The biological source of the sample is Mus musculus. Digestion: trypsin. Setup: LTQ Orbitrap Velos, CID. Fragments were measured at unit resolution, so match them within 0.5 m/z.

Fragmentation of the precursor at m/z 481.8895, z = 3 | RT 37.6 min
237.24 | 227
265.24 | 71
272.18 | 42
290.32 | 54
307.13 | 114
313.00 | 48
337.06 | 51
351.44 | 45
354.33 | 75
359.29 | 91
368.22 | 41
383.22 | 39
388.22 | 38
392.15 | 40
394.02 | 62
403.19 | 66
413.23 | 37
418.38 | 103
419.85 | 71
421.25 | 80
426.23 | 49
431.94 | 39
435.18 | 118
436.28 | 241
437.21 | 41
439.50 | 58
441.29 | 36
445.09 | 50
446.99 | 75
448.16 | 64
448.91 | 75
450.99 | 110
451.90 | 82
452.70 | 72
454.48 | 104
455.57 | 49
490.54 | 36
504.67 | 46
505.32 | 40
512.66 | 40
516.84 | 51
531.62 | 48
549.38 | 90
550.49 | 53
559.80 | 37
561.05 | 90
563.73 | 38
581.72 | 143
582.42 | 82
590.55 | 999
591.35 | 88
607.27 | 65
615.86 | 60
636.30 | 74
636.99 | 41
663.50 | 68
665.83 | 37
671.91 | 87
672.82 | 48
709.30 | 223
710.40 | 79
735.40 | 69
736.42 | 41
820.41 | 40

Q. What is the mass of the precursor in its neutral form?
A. 1442.647 Da = 3 × (m/z − 1.00728).

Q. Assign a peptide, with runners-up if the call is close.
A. TYRWQC(cam)IEC(cam)K, secure

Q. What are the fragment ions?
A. a2 237.24, b2 265.24, y2 307.13, b5-H2O++ 359.29, b5++ 368.22, b3-H2O 403.19, b3 421.25, y3 436.28, y3 isotope 437.21, y4 549.38, y8++ 590.55, b4 607.27, y9++ 671.91, y5 709.30, y5 isotope 710.40, b5 735.40, b5 isotope 736.42

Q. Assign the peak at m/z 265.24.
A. The m/z 265.24 peak is b2, meaning the first 2 residues (TY), charge 1+.

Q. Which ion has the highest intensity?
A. The m/z 590.55 peak is y8++, meaning the last 8 residues (RWQCIECK), charge 2+.

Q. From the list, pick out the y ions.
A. y2, y3, y4, y5, y8 and y9.